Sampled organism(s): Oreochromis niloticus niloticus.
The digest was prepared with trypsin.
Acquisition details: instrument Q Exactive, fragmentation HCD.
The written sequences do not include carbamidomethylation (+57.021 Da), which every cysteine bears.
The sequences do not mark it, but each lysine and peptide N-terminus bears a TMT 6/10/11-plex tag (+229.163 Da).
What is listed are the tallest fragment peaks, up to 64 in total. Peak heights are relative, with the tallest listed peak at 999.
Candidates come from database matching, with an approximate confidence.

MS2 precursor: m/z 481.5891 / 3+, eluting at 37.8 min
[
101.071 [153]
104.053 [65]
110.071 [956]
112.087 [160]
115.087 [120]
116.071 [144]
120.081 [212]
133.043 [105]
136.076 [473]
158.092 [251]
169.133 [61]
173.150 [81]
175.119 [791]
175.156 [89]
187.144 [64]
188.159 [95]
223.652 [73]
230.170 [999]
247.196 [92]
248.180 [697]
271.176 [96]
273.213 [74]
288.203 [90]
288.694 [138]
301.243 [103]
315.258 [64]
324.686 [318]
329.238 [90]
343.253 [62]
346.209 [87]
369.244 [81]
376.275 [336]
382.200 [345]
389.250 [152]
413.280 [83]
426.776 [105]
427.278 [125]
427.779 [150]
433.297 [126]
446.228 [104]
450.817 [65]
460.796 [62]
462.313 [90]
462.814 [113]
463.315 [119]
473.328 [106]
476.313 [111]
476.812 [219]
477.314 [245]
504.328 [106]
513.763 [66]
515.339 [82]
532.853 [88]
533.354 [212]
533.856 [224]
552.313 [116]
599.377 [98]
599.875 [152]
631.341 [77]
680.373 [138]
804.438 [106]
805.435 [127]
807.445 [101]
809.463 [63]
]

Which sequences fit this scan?
RFDDQYTLR (confidence 0.99)

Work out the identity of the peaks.
175.119 is y1+, 288.203 is y2+, 389.250 is y3+, 552.313 is y4+, 680.373 is y5+, 324.686 is b3++, 382.200 is b4++, 446.228 is b5++, 158.092 is y1-NH3+, 271.176 is y2-NH3+, 631.341 is b3-NH3+, 101.071 is Imm-Q, 112.087 is Imm-R-NH3, 120.081 is Imm-F, 136.076 is Imm-Y, 230.170 is whole tag